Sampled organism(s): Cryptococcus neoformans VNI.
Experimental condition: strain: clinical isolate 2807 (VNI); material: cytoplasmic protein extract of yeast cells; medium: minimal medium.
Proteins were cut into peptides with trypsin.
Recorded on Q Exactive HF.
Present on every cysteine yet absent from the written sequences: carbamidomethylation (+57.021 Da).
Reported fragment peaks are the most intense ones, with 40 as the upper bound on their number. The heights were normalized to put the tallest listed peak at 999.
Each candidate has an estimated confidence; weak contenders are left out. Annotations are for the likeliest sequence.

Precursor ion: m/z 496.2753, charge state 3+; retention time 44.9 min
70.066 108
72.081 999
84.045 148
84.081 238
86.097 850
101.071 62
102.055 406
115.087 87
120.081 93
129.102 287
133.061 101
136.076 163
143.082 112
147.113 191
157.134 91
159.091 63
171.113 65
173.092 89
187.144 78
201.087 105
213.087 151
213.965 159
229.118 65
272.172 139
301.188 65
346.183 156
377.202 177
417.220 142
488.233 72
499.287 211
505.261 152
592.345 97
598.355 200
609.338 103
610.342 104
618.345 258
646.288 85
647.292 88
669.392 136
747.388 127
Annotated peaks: 147.113 [y1], 377.202 [y3], 505.261 [y4], 618.345 [y5], 747.388 [y6], 499.287 [b5], 598.355 [b6], 669.392 [b7], 129.102 [y1-H2O], 488.233 [y4-NH3], 115.087 [internal AA-CO], 143.082 [internal AA], 171.113 [internal AV], 173.092 [internal EA-CO], 201.087 [internal EA], 229.118 [internal VE], 72.081 [imm. V], 84.045 [imm. E-H2O], 84.081 [imm. K-NH3], 86.097 [imm. L/I], 101.071 [imm. Q], 102.055 [imm. E]
Candidate peptides:
1. AKVEAVAAEIQTEK 99%
PTMs: none
Formula: C64H111N17O23
Monoisotopic mass: 1485.8039 Da
Error: +0.1 ppm
Share of listed intensity explained: 72%
Backbone bonds with an ion: 8 of 13
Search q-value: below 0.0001
Stretches of unproven order: A1-A5, T12-E13
Looks chimeric with: KFIGYVEGGDAGNR [z=3] - 346.183 [y3], 417.220 [y4], 609.338 [b5], 646.288 [y7]